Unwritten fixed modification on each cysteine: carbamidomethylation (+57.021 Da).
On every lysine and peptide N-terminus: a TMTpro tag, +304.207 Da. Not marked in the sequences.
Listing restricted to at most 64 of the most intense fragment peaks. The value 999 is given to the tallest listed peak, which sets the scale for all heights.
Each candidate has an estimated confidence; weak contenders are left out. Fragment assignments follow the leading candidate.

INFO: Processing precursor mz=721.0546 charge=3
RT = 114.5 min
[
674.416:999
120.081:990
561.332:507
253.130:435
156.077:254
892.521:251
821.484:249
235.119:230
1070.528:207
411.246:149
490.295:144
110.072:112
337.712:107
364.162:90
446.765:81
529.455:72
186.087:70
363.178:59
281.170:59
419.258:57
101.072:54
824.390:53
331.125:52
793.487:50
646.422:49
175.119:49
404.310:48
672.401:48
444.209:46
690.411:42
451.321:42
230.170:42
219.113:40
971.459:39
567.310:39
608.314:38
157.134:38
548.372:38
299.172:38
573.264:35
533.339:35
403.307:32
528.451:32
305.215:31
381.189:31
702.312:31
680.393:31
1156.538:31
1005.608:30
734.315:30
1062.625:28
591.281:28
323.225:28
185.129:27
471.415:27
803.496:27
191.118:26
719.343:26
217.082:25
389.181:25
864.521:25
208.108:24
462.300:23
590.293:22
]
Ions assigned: 156.08 = y1 | 253.13 = y2 | 381.19 = y3 | 608.31 = y5 | 824.39 = y7 | 971.46 = y8 | 1156.54 = y10 | 419.26 = b1 | 490.30 = b2 | 561.33 = b3 | 674.42 = b4 | 821.48 = b5 | 892.52 = b6 | 1005.61 = b7 | 1062.63 = b8 | 235.12 = y2-H2O | 363.18 = y3-H2O | 364.16 = y3-NH3 | 719.34 = y6-H2O | 462.30 = a2 | 533.34 = a3 | 646.42 = a4 | 793.49 = a5 | 864.52 = a6 | 157.13 = AL-CO internal | 185.13 = AL internal | 186.09 = GQ internal | 191.12 = FA-CO internal | 217.08 = SE internal | 219.11 = FA internal | 299.17 = LGQ internal | 331.13 = SEN internal | 444.21 = SENL internal | 101.07 = immonium Q | 110.07 = immonium H | 120.08 = immonium F | 305.22 = tag ion
Candidate peptides:
* NAALFALGQFSENLQPH (prob. 99%)
Molecular formula: C92[13C]7H150N24[15N]2O28; Calculated monoisotopic mass: 2160.1288 Da; Precursor mass error: +6.1 ppm; Intensity explained: 79%; Cleavages seen: 14 of 16; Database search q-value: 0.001; Protein's organism: Homo sapiens; Specificity: one end was not made by the enzyme

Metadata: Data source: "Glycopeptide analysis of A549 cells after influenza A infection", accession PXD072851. Sample conditions: organism: Homo sapiens; influenza A virus; strain: A549; material: cells; fraction: F14. Proteolysis was carried out with trypsin. The spectra were recorded with HCD fragmentation.